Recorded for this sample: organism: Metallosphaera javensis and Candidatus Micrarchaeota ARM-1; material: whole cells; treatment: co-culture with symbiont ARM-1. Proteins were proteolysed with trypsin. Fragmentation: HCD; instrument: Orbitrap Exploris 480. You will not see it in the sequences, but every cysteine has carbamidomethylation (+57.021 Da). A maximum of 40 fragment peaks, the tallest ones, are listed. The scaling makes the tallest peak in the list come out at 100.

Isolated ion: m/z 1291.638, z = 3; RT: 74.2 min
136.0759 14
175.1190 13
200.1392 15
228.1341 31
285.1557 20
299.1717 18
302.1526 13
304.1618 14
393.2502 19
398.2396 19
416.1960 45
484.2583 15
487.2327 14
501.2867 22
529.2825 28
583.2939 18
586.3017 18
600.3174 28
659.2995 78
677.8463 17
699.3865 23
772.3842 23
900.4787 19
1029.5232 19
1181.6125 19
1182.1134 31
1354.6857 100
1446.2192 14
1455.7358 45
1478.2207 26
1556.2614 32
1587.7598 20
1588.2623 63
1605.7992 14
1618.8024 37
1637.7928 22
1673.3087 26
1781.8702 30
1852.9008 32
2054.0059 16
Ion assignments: -
Leading candidate: not identified
Precursor neutral mass: 3871.892 Da